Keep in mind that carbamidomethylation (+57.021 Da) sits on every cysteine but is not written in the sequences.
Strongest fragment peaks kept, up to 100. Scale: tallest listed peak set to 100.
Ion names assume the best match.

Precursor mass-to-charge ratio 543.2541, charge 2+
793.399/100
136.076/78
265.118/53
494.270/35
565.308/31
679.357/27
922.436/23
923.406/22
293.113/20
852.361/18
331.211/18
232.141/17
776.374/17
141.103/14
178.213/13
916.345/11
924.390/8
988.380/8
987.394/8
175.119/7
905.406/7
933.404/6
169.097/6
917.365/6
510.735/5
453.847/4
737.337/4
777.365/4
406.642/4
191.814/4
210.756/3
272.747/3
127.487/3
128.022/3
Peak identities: 793.399 y7, 136.076 immonium Y, 265.118 a2, 494.270 y4, 565.308 y5, 679.357 y6, 922.436 y8, 293.113 b2, 331.211 y3, 232.141 y2, 776.374 y7-NH3, 175.119 y1, 905.406 y8-NH3
Top hit: YENNAYVGR, 99%
Molecular formula: C47H68N14O16
Intensity explained: 73%
Backbone bonds with an ion: 8 of 8
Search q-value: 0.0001
Precursor neutral mass: 1084.494 Da
Residues whose order the peaks leave open: none

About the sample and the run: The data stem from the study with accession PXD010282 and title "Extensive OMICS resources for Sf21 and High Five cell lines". The study's record names Spodoptera frugiperda and Trichoplusia ni. Sample details: strain: High Five; material: cells; extract: tryptic peptides, high pH reversed-phase prefractionated; method: MaxQuant Andromeda peak list, HCD FTMS. Digestion enzyme: trypsin. The peak lists were processed by MaxQuant, which moves fragments of known charge to their 1+ m/z.